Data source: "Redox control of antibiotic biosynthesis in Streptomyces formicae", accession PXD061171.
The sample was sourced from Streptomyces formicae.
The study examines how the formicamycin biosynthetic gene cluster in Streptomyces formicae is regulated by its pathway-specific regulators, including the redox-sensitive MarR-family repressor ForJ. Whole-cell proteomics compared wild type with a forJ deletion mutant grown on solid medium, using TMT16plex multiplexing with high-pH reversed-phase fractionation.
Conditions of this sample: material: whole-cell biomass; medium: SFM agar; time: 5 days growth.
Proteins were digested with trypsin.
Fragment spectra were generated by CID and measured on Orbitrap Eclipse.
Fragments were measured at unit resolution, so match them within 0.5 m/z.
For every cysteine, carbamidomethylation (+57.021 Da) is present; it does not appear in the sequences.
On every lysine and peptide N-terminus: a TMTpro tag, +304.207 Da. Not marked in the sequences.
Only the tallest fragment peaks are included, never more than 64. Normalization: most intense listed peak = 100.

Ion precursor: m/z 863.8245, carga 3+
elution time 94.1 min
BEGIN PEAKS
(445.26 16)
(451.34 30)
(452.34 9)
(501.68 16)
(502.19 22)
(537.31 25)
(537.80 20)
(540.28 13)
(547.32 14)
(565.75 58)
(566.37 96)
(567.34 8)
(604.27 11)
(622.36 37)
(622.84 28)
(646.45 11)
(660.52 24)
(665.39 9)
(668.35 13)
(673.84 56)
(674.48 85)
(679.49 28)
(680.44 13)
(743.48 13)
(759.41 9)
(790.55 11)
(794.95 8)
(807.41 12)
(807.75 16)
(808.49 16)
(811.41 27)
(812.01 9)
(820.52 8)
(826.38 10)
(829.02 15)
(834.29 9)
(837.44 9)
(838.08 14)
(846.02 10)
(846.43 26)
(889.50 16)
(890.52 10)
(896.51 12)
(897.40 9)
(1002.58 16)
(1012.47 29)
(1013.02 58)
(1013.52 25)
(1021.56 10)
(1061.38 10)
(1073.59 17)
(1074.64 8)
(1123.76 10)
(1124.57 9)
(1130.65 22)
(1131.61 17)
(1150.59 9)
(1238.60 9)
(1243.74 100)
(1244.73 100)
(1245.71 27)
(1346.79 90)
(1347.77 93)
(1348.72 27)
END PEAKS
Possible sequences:
1. EIVNEIAGIPVEDVQLDK [confident]
Mods: only the fixed ones
Taxon: Streptomyces formicae
Measured neutral mass: 2588.452 Da
Specificity: one end was not made by the enzyme
Explained peaks: y1 (451.34); y1 isotope (452.34); b2 (547.32); y2 (566.37); y2 isotope (567.34); b9 2+ (622.36); b3 (646.45); y9 2+ (673.84); y3 (679.49); y3 isotope (680.44); b4-NH3 (743.48); y11 2+ (759.41); y12 2+ (794.95); y4 (807.41); b5 (889.50); b5 isotope (890.52); b6 (1002.58); b16 2+ (1013.02); y6 (1021.56); b7 (1073.59); b7 isotope (1074.64); b8 (1130.65); b8 isotope (1131.61); y7 (1150.59); b9 (1243.74); y9 (1346.79); y9 isotope (1347.77)